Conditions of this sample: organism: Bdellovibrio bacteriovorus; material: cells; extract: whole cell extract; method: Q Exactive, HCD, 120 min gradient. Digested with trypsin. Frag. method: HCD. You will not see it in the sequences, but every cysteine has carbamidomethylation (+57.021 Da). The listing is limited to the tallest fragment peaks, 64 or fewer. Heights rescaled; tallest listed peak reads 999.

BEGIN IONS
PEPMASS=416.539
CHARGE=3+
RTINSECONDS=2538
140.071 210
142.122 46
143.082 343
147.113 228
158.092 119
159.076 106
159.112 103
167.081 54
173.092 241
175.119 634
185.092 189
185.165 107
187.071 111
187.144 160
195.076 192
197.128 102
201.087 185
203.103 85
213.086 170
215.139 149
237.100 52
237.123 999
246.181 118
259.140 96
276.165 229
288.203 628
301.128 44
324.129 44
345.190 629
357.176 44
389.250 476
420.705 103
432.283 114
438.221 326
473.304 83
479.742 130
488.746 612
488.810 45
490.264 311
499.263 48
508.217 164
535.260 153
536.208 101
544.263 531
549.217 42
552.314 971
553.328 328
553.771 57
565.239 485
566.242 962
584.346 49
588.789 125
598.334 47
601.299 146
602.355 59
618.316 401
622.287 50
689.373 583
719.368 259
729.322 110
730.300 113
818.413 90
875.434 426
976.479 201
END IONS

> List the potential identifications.
AAETGEHYITR (confidence 99%)

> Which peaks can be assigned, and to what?
175.119 -> y1, 276.165 -> y2, 389.250 -> y3, 552.314 -> y4, 689.373 -> y5, 345.190 -> y5++, 818.413 -> y6, 875.434 -> y7, 438.221 -> y7++, 976.479 -> y8, 488.746 -> y8++, 588.789 -> y10++, 143.082 -> b2, 158.092 -> y1-NH3, 259.140 -> y2-NH3, 479.742 -> y8-H2O++, 544.263 -> y9-H2O++, 159.076 -> int TG, 173.092 -> int AE-CO, 187.071 -> int GE, 187.144 -> int IT-CO, 197.128 -> int IT-H2O, 201.087 -> int AE, 215.139 -> int IT, 301.128 -> int HY, 324.129 -> int GEH

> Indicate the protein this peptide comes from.
Putative recombinase (Q8GJF8, Bdellovibrio bacteriovorus), residues 349 to 359 (not unique: other genes encoding it, 4).

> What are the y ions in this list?
y1, y2, y3, y4, y5, y6, y7, y8 and y10.

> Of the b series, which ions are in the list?
b2.